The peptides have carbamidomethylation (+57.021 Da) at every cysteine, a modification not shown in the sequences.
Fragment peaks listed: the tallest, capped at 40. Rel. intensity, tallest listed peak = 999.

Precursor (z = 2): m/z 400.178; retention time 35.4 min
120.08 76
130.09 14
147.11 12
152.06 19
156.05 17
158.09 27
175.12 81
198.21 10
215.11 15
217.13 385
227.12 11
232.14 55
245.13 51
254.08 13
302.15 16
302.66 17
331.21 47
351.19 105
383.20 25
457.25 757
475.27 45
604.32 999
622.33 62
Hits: {"PFGS[Phospho]VGR": "secure, 99%"}
PTMs: phosphorylation on S4
Calculated monoisotopic mass: 798.3426 Da
Bond coverage: 5 of 6
Protein: Centrosomal protein of 170 kDa protein B (CEP170B, Q9Y4F5)
Residues: 489-495
Organism: Homo sapiens
Observed mass: 798.341 Da
Residues the ladder does not order: P1-F2
Identified fragments: 120.08 imm F, 158.09 y1-NH3, 175.12 y1, 215.11 y2-NH3, 217.13 a2, 227.12 b2-H2O, 232.14 y2, 245.13 b2, 302.15 b3, 302.66 y6-H3PO4++, 331.21 y3, 351.19 p-H3PO4++, 457.25 y5-H3PO4, 604.32 y6-H3PO4

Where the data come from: Sample organism: Homo sapiens. Recorded for this sample: material: cancer cell line. Digested with trypsin. Instrument for these spectra: Q Exactive Plus.